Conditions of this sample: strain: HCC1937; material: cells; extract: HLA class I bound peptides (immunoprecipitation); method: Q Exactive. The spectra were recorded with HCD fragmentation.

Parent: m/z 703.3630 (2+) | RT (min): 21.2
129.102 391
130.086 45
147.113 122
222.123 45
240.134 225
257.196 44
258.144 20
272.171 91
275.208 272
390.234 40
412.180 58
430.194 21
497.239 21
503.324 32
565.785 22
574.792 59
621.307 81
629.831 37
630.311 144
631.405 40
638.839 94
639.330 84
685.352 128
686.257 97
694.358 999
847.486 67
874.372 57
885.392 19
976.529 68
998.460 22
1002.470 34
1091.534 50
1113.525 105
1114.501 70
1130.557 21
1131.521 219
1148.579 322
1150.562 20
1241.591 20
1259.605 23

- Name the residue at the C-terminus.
  It is lysine (K).

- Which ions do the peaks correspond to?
  147.113 is y1, 275.208 is y2, 390.234 is y3, 503.324 is y4, 631.405 is y5, 847.486 is y7, 976.529 is y8, 1148.579 is y10, 574.792 is y10^2, 638.839 is y11^2, 258.144 is b2, 430.194 is b4, 1131.521 is b10, 1259.605 is b11, 630.311 is b11^2, 129.102 is y1-18, 130.086 is y1-17, 257.196 is y2-18, 1130.557 is y10-18, 565.785 is y10-18^2, 629.831 is y11-18^2, 240.134 is b2-18, 412.180 is b4-18, 885.392 is b8-18, 1114.501 is b10-17, 1241.591 is b11-18, 621.307 is b11-18^2, 694.358 is p-18^2

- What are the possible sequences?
  EKGDESEKLDKK, almost certain, 99%